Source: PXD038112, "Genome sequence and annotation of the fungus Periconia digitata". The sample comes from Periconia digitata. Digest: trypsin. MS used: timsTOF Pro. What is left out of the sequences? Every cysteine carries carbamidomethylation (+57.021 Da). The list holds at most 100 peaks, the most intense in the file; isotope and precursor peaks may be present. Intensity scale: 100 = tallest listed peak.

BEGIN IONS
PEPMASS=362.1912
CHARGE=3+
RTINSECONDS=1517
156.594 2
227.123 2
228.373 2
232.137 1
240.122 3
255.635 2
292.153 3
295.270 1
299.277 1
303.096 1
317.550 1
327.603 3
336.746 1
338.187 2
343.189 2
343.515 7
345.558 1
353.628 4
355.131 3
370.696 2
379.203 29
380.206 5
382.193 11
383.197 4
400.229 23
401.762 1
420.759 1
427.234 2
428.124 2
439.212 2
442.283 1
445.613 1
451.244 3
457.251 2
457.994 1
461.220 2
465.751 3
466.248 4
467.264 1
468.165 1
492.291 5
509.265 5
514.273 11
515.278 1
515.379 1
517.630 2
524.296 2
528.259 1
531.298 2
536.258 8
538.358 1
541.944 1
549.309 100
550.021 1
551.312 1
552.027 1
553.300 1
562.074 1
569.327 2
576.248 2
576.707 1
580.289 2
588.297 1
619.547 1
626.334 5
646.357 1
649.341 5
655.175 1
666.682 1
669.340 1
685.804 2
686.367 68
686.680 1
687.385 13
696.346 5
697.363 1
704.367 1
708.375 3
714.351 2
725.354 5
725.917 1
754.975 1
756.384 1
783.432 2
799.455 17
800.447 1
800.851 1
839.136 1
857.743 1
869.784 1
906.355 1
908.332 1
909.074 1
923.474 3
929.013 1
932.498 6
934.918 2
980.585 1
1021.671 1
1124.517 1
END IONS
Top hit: GPMLHGLFGR
Posterior probability: 0.99
Formula: C49H77N15O11S
Monoisotopic mass: 1083.5648 Da
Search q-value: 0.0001
Source protein: Cytochrome c (PDIGIT_LOCUS12713, A0A9W4UR09)
Protein's organism: Periconia digitata
Peptide ends: one end was not made by the enzyme
Residues whose order the peaks leave open: G9-R10
Identified fragments: {"232.137": "y2", "379.203": "y3", "380.206": "y3 13C", "400.229": "y7^2+", "465.751": "y8^2+", "466.248": "y8^2+ 13C", "492.291": "y4", "514.273": "y9^2+", "536.258": "b5", "549.309": "y5", "649.341": "int(PMLHGL)", "669.340": "y6-17", "686.367": "y6", "799.455": "y7"}